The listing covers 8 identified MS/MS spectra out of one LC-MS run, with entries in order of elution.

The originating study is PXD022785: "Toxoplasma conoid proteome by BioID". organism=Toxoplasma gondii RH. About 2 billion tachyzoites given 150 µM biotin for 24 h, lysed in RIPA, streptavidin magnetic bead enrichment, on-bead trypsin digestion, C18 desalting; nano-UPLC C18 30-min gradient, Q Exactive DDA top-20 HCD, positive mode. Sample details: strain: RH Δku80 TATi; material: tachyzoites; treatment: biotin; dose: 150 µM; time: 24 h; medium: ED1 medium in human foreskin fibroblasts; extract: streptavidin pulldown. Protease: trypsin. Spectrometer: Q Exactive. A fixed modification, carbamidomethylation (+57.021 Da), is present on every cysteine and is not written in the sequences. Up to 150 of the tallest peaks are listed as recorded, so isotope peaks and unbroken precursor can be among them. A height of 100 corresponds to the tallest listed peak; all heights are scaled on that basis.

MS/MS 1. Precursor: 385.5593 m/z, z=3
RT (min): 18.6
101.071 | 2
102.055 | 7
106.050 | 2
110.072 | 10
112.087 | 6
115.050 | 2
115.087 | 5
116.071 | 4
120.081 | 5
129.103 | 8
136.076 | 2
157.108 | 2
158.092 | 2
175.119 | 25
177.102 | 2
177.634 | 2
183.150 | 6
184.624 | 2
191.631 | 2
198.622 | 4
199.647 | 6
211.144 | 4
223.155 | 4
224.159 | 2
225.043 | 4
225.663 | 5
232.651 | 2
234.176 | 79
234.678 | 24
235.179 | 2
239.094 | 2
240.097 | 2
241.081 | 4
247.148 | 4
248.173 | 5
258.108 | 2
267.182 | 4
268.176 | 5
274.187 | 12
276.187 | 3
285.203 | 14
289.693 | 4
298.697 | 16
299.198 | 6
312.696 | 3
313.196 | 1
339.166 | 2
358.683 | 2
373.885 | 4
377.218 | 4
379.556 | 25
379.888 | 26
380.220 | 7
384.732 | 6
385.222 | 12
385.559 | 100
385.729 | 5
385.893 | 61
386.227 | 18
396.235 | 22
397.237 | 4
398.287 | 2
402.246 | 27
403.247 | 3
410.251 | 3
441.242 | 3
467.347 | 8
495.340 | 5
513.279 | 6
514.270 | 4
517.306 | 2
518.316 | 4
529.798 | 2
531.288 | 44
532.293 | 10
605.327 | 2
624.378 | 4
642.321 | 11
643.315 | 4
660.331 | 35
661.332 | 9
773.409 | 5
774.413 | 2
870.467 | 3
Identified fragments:
ion	m/z
y1 +R	175.12
y2 +V	274.19
y3 +Q	402.25
y4 +E	531.29
y5 +E	660.33
y6 +L	773.41
y7 +P	870.47
b2 +RK	285.20
b3(2+) +P	191.63
b4 +L	495.34
b4(2+)	248.17
b5 +E	624.38
b5(2+)	312.70
b6(2+) +E	377.22
b7(2+) +Q	441.24
y1-H2O	157.11
y1-NH3	158.09
y4-H2O	513.28
y5-H2O	642.32
b2-NH3	268.18
a4	467.35
precursor-H2O(3+)	379.56
precursor(3+)	385.56
internal-PL-CO	183.15
internal-PL	211.14
internal-EQ-H2O	240.10
internal-EQ	258.11
imm(Q)	101.07
imm(E)	102.06
imm(R-NH3)	112.09
b5(2+) iso1	313.20
precursor-H2O(3+) iso1	379.89
precursor-H2O(3+) iso2	380.22
precursor(3+) iso1	385.89
precursor(3+) iso2	386.23
y3 iso1	403.25
y4 iso1	532.29
y5 iso1	661.33
y6 iso1	774.41
Proposed sequence: RKPLEEQVR - 0.99
Modifications: none
Source protein: Acetyl-coA carboxylase (BN1205_071180, V4YZX5)
Protein's organism: Toxoplasma gondii

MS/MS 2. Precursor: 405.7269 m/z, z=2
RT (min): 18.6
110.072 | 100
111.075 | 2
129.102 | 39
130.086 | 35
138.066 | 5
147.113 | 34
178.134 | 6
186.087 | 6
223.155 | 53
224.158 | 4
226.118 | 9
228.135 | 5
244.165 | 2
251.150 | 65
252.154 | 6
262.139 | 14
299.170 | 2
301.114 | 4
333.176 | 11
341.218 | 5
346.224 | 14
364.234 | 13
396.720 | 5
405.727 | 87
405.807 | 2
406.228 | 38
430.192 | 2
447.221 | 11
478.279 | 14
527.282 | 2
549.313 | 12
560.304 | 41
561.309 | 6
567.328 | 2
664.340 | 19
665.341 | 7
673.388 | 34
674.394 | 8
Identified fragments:
ion	m/z
y1 +K	147.11
y2 +D	262.14
y3 +A	333.18
y4 +N	447.22
y5 +I	560.30
y6 +L	673.39
b2 +HL	251.15
b3 +I	364.23
b4 +N	478.28
b5 +A	549.31
b6 +D	664.34
y1-H2O	129.10
y1-NH3	130.09
y4-NH3	430.19
b3-H2O	346.22
a2	223.16
precursor-H2O(2+)	396.72
precursor(2+)	405.73
internal-NA	186.09
internal-IN	228.14
internal-INA	299.17
internal-NAD	301.11
internal-LIN	341.22
imm(H)	110.07
imm(H) iso1	111.08
a2 iso1	224.16
b2 iso1	252.15
precursor(2+) iso1	406.23
y5 iso1	561.31
b6 iso1	665.34
y6 iso1	674.39
Proposed sequence: HLINADK - 0.99
Modifications: none
Source protein: D-3-phosphoglycerate dehydrogenase (BN1205_091750, B9PNE7)
Protein's organism: Toxoplasma gondii

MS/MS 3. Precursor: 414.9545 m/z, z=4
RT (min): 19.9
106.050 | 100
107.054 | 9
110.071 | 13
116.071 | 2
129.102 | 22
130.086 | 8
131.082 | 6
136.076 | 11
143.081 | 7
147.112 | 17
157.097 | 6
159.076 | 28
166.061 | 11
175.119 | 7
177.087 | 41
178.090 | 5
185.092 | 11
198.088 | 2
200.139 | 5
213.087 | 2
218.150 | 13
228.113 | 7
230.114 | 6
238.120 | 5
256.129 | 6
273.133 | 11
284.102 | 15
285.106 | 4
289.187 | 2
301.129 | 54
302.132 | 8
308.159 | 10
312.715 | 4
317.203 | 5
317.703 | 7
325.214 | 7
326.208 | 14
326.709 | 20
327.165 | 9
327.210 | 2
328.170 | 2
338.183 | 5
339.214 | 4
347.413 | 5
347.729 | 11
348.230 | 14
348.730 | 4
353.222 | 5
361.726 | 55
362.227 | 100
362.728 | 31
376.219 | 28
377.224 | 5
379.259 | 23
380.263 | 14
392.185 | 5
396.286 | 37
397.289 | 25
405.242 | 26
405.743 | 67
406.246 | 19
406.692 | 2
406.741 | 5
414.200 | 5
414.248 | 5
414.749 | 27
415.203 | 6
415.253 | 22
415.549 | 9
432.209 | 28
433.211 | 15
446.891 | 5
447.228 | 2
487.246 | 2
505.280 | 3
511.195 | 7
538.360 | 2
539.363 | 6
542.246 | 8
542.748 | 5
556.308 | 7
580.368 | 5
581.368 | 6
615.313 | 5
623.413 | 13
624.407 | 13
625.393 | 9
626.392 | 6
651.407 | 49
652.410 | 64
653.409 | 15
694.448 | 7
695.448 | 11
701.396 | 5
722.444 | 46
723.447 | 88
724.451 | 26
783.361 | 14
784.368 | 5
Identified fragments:
ion	m/z
y1 +K	147.11
y2 +A	218.15
y3 +A	289.19
y4 +S	376.22
b2 +YH	301.13
b9(2+)	542.25
y1-H2O	129.10
y1-NH3	130.09
y2-H2O	200.14
y6-H2O	556.31
a2	273.13
imm(H)	110.07
imm(Y)	136.08
b2 iso1	302.13
y4 iso1	377.22
b9(2+) iso1	542.75
Proposed sequence: YHPDKNVNDPTSAAK - 0.90
Modifications: none
Source protein: DnaJ domain-containing protein (BN1205_073760, B9PKL4)
Protein's organism: Toxoplasma gondii

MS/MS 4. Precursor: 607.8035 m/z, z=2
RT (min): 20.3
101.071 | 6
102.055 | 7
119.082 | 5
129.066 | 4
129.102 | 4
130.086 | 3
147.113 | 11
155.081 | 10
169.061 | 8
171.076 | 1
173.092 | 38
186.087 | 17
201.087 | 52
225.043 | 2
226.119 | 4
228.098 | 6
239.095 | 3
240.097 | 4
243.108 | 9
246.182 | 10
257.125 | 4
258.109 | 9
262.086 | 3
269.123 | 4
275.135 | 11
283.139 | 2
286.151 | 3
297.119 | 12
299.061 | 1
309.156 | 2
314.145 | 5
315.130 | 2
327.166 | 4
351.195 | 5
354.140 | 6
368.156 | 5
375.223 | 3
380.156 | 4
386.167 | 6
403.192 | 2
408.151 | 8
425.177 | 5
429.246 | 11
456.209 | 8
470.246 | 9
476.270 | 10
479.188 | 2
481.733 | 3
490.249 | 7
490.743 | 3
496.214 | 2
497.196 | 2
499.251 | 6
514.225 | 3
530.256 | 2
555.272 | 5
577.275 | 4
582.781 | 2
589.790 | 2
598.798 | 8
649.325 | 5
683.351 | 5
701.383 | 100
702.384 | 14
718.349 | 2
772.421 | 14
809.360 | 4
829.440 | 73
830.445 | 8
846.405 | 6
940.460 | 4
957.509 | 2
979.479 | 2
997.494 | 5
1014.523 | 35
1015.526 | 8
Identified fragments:
ion	m/z
y1 +K	147.11
y2 +V	246.18
y3 +E	375.22
y4 +T	476.27
y6 +PQ	701.38
y6(2+)	351.20
y7 +A	772.42
y8 +G	829.44
y9 +Q	957.51
y10 +G	1014.52
b2 +AE	201.09
b3 +G	258.11
b4 +Q	386.17
b6 +GA	514.23
y1-H2O	129.10
y1-NH3	130.09
y9-H2O(2+)	470.25
y10-NH3	997.49
y10-NH3(2+)	499.25
b3-H2O	240.10
b4-H2O	368.16
b5-H2O	425.18
b6-H2O	496.21
b6-NH3	497.20
a2	173.09
precursor-H2O(2+)	598.80
internal-GA	129.07
internal-GQ	186.09
internal-PQ	226.12
internal-GQG	243.11
internal-QGA	257.13
internal-EGQ-H2O	297.12
internal-PQT-H2O	309.16
internal-GQGA	314.15
internal-EGQ	315.13
internal-PQT	327.17
internal-PQTE	456.21
imm(Q)	101.07
imm(E)	102.06
y6 iso1	702.38
y8 iso1	830.45
y10 iso1	1015.53
Proposed sequence: AEGQGAPQTEVK - 0.99
Modifications: none

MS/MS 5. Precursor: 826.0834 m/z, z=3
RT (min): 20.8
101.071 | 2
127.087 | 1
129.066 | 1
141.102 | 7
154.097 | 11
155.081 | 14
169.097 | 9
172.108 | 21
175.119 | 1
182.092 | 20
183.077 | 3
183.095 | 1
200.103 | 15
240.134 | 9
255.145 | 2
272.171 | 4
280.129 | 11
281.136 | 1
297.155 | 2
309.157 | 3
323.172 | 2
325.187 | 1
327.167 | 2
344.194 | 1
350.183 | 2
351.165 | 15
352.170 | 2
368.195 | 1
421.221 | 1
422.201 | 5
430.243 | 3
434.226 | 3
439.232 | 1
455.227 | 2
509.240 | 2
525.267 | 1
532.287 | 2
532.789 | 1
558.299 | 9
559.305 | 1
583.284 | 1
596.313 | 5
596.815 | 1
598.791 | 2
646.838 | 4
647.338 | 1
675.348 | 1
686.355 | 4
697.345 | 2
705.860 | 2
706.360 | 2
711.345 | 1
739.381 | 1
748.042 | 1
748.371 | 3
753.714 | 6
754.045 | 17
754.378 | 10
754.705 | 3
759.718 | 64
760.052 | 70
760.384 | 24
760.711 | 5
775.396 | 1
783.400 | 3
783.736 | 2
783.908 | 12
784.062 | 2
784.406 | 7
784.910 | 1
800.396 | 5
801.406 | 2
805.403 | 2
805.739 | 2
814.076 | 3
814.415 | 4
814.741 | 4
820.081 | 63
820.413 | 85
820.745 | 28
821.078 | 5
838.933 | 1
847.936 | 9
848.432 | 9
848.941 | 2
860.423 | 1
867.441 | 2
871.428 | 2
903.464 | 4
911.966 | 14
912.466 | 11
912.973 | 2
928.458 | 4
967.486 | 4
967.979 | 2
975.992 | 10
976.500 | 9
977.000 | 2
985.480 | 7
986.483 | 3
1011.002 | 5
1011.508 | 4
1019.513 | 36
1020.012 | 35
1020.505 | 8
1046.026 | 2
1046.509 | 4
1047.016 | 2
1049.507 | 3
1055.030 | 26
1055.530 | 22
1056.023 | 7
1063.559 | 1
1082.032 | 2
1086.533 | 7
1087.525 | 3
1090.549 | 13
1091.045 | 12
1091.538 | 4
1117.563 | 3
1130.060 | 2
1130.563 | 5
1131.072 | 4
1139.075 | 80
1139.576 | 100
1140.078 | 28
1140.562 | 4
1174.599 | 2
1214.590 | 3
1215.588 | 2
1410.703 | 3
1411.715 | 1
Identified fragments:
ion	m/z
y1 +R	175.12
y2 +P	272.17
y4 +GT	430.24
y6 +GA	558.30
y7 +Q	686.36
y8 +N	800.40
y9 +A	871.43
y10 +G	928.46
y11 +G	985.48
y12 +T	1086.53
y13 +Q	1214.59
y15 +PV	1410.70
y15(2+)	705.86
y16(2+) +R	783.91
y17(2+) +Q	847.94
y18(2+) +Q	911.97
y19(2+) +Q	975.99
y20(2+) +S	1019.51
y21(2+) +A	1055.03
y22(2+) +A	1090.55
y23(2+) +P	1139.08
y23(3+)	759.72
y24(2+) +A	1174.60
y24(3+)	783.40
b2 +QA	200.10
b3 +P	297.16
b4 +A	368.20
b5 +A	439.23
b17(2+)	838.93
y2-NH3	255.15
y13-H2O(2+)	598.79
y15-NH3(2+)	697.35
y16-NH3(2+)	775.40
y18-NH3(2+)	903.46
y20-NH3(2+)	1011.00
y21-H2O(2+)	1046.03
y21-NH3(2+)	1046.51
y22-NH3(2+)	1082.03
y23-H2O(2+)	1130.06
y23-NH3(2+)	1130.56
b2-H2O	182.09
b2-NH3	183.08
b3-NH3	280.13
b4-H2O	350.18
b4-NH3	351.17
b5-H2O	421.22
b5-NH3	422.20
b6-NH3	509.24
b10-NH3	1049.51
a1	101.07
a2	172.11
precursor-H2O(3+)	820.08
internal-GA	129.07
internal-AP-CO	141.10
internal-AP	169.10
internal-APA	240.13
internal-PVQ	325.19
internal-PAAS	327.17
internal-PAASQ	455.23
internal-PAASQQ	583.28
b2-H2O iso1	183.10
b4-NH3 iso1	352.17
y6 iso1	559.31
y15(2+) iso1	706.36
y23(3+) iso1	760.05
y23(3+) iso2	760.38
y24(3+) iso1	783.74
y16(2+) iso1	784.41
y16(2+) iso2	784.91
y8 iso1	801.41
precursor-H2O(3+) iso1	820.41
precursor-H2O(3+) iso2	820.75
precursor-H2O(3+) iso3	821.08
y17(2+) iso1	848.43
y17(2+) iso2	848.94
y18(2+) iso1	912.47
y18(2+) iso2	912.97
y19(2+) iso1	976.50
y19(2+) iso2	977.00
y11 iso1	986.48
y20-NH3(2+) iso1	1011.51
y20(2+) iso1	1020.01
y20(2+) iso2	1020.51
y21-NH3(2+) iso1	1047.02
y21(2+) iso1	1055.53
y21(2+) iso2	1056.02
y22(2+) iso1	1091.05
y22(2+) iso2	1091.54
y23-NH3(2+) iso1	1131.07
y23(2+) iso1	1139.58
y23(2+) iso2	1140.08
y13 iso1	1215.59
y15 iso1	1411.72
Proposed sequence: QAPAASQQQRPVQTGGANQGAGTPR - 0.99
Modifications: none
Source protein: Emp24/gp25L/p24 family protein (BN1205_094830, B6KAE3)
Protein's organism: Toxoplasma gondii

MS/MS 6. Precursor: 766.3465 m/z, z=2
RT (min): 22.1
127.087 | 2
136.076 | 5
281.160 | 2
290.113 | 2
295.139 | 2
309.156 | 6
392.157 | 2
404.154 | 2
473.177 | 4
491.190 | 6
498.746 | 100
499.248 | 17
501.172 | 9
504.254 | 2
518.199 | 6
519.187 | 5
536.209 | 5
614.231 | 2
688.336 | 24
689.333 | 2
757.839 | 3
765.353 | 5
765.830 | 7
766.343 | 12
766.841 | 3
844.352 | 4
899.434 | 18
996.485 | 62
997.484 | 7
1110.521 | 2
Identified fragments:
ion	m/z
y6	504.25
y8 +PS	688.34
y10 +PN	899.43
y11 +P	996.49
y11(2+)	498.75
y12 +N	1110.52
b6	536.21
b9 +PPN	844.35
b3-H2O	290.11
b5-H2O	404.15
b6-H2O	518.20
b6-NH3	519.19
precursor-NH3(2+)	757.84
precursor(2+)	766.34
internal-NPP	309.16
internal-YGGN	392.16
imm(Y)	136.08
y11(2+) iso1	499.25
y8 iso1	689.33
precursor(2+) iso1	766.84
y11 iso1	997.48
Proposed sequence: GSYGGNPPNPSGGSAGR - 0.90
Modifications: none

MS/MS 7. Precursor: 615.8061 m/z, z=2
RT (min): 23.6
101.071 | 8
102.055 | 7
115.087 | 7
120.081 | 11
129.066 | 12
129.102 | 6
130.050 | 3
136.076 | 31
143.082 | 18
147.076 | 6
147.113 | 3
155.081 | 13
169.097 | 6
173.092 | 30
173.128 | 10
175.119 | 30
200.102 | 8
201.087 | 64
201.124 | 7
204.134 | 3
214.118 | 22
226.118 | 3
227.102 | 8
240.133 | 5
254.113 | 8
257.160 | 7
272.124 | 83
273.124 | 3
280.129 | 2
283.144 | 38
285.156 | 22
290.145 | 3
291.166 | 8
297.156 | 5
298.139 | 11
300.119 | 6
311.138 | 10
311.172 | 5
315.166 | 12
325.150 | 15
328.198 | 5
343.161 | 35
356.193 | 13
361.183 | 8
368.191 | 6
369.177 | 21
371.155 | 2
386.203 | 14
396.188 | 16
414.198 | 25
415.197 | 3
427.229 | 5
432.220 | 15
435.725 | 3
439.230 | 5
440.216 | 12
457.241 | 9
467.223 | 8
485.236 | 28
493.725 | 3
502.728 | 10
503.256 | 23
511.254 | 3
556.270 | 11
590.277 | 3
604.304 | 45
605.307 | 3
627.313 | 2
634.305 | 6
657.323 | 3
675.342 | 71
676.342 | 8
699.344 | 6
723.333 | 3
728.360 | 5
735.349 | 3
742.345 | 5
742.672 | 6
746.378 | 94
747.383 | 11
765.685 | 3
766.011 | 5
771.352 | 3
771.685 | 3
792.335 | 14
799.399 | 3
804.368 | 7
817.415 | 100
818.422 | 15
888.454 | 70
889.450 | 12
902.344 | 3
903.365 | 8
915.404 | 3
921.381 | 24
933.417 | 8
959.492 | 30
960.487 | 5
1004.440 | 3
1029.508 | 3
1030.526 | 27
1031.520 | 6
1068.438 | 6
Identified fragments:
ion	m/z
y1 +R	175.12
y2 +D	290.15
y3 +A	361.18
y4 +A	432.22
y5 +A	503.26
y6 +T	604.30
y7 +A	675.34
y8 +A	746.38
y9 +A	817.42
y10 +A	888.45
y11 +A	959.49
y12 +A	1030.53
b2 +AE	201.09
b3 +A	272.12
b4 +A	343.16
b5 +A	414.20
b6 +A	485.24
b7 +A	556.27
b8 +A	627.31
b9 +T	728.36
b10 +A	799.40
y10-H2O(2+)	435.73
b3-H2O	254.11
b4-H2O	325.15
b5-H2O	396.19
b6-H2O	467.22
a2	173.09
a4	315.17
a5	386.20
a6	457.24
internal-AA-CO	115.09
internal-AA	143.08
internal-AAA	214.12
internal-AAAA	285.16
imm(E)	102.06
y6 iso1	605.31
y7 iso1	676.34
y8 iso1	747.38
y9 iso1	818.42
y10 iso1	889.45
y11 iso1	960.49
y12 iso1	1031.52
Proposed sequence: AEAAAAAATAAADR - 0.99
Modifications: none

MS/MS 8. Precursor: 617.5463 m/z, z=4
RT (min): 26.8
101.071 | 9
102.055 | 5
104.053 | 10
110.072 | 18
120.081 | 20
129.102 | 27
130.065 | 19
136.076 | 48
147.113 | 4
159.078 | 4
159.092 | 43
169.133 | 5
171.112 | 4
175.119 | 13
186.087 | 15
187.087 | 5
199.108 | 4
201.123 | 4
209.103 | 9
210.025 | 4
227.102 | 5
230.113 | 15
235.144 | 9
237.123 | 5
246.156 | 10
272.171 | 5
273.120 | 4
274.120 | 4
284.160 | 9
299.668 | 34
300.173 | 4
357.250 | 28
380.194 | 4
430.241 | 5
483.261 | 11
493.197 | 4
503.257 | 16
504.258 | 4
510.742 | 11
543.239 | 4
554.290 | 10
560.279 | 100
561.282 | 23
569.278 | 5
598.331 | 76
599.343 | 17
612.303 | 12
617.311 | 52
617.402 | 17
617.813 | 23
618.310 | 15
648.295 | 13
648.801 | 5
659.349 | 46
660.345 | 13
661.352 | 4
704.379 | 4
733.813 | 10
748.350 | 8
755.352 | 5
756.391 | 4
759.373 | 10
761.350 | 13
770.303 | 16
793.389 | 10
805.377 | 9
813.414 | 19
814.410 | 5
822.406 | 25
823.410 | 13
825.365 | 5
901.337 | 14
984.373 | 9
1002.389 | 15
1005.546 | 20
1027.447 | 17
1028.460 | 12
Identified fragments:
ion	m/z
y1 +R	175.12
y2 +A	246.16
y4 +SP	430.24
y6 +PA	598.33
y6(2+)	299.67
y8 +SA	756.39
y9 +G	813.41
b8	770.30
b9 +M	901.34
b10 +T	1002.39
y5-H2O	483.26
b10-H2O	984.37
b10-NH3(2+)	493.20
b16-H2O(2+)	733.81
internal-PVS	284.16
imm(Q)	101.07
imm(M)	104.05
imm(H)	110.07
y6(2+) iso1	300.17
Proposed sequence: SDQHSSGAMTPVSAGAAVGSAPASPAR - 0.90
Modifications: none
Source protein: Alveolin domain containing intermediate filament IMC4 (BN1205_024040, A0A0F7UX90)
Protein's organism: Toxoplasma gondii